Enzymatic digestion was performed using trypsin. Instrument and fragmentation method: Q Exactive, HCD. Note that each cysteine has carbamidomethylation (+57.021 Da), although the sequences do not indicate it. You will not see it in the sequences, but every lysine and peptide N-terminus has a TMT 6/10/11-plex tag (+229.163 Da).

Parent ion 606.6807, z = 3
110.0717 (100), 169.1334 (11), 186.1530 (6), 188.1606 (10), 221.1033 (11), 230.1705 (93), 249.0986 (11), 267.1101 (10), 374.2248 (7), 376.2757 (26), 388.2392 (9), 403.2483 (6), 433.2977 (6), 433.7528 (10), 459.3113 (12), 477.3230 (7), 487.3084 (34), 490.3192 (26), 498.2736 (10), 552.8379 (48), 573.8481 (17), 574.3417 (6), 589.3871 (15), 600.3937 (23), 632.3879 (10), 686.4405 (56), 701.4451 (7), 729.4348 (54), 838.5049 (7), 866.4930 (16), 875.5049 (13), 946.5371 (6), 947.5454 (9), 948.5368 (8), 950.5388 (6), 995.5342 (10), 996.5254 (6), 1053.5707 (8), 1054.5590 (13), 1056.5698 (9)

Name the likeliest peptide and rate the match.
1. TGVIEHEHPVNK | 99%

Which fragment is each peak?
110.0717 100 imm(H)
169.1334 11 unassigned
186.1530 6 unassigned
188.1606 10 unassigned
221.1033 11 unassigned
230.1705 93 tag ion
249.0986 11 int EH-H2O
267.1101 10 int EH
374.2248 7 unassigned
376.2757 26 y_1+
388.2392 9 b_2+
403.2483 6 unassigned
433.2977 6 unassigned
433.7528 10 b_6++
459.3113 12 a_3+
477.3230 7 unassigned
487.3084 34 b_3+
490.3192 26 y_2+
498.2736 10 b_7++
552.8379 48 unassigned
573.8481 17 unassigned
574.3417 6 unassigned
589.3871 15 y_3+
600.3937 23 b_4+
632.3879 10 unassigned
686.4405 56 y_4+
701.4451 7 a_5+
729.4348 54 b_5+
838.5049 7 a_6+
866.4930 16 b_6+
875.5049 13 unassigned
946.5371 6 unassigned
947.5454 9 unassigned
948.5368 8 unassigned
950.5388 6 unassigned
995.5342 10 b_7+
996.5254 6 unassigned
1053.5707 8 unassigned
1054.5590 13 unassigned
1056.5698 9 unassigned

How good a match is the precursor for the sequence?
From the calculated m/z, 606.6807, an error of +0.1 ppm follows.

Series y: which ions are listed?
y1, y2, y3 and y4.